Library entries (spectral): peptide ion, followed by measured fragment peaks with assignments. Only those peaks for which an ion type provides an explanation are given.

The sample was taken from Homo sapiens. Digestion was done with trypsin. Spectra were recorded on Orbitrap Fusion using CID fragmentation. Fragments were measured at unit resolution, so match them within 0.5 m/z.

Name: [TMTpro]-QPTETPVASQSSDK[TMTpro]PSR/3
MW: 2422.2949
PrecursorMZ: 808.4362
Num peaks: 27
359.22 5 y3
396.36 39 y4^2
405.29 4 a1
433.28 32 b1
434.23 4 b1 iso1
648.63 4 y9^2
684.13 4 y10^2
760.44 10 b4
761.36 3 b4 iso1
781.88 5 y12^2
791.49 18 y4
792.58 7 y4 iso1
832.58 9 y13^2
861.53 10 b5
862.53 4 b5 iso1
996.32 100 y16^2
1033.25 17 b14^2
1057.70 4 b7
1080.65 3 y7
1124.95 9 b16^2
1295.85 4 y9
1296.82 3 y9 iso1
1366.81 3 y10
1562.95 5 y12
1563.92 3 y12 iso1
1632.83 10 b13
1633.91 11 b13 iso1
Match confidence: near certain, 99%

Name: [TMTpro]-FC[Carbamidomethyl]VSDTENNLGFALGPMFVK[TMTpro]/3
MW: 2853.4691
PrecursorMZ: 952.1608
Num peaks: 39
451.30 27 y1
463.43 14 y5^2
491.95 10 y6^2
548.43 9 y7^2
550.42 23 y2
551.44 4 y2 iso1
686.19 8 y10^2
697.53 14 y3
698.51 4 y3 iso1
711.40 9 b3
734.09 10 b10-H2O^2 or y11-NH3^2
771.54 27 b11^2
845.06 38 b12^2
871.69 20 b13-H2O^2
880.63 100 b13^2
913.42 4 b5
925.58 63 y5
926.56 22 y5 iso1
937.11 44 b14^2
965.72 11 b15^2
982.62 74 y6
983.62 32 y6 iso1
1014.28 6 b16^2
1080.01 3 b17^2
1095.66 15 y7
1096.74 8 y7 iso1
1153.33 19 b18^2
1166.74 11 y8
1167.73 5 y8 iso1
1202.95 27 b19^2
1370.75 5 y10
1371.67 6 b9
1484.72 10 b10
1485.75 6 b10 iso1
1759.86 5 b13
1872.98 10 b14
1873.93 6 b14 iso1
1929.99 8 b15
1930.99 6 b15 iso1
Match confidence: near certain, 99%

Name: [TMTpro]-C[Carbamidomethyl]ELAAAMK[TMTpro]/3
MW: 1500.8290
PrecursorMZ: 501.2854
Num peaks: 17
291.83 9 y2^2
327.31 6 y3^2
362.78 7 y4^2
389.66 11 b4^2
425.41 60 b5^2
451.35 55 y1
452.30 10 y1 iso1
460.68 100 b6^2
526.41 51 b7^2
582.37 40 y2
583.39 9 y2 iso1
653.46 9 y3
654.42 2 y3 iso1
849.48 4 b5
850.47 2 b5 iso1
920.56 6 b6
921.52 3 b6 iso1
Match confidence: near certain, 99%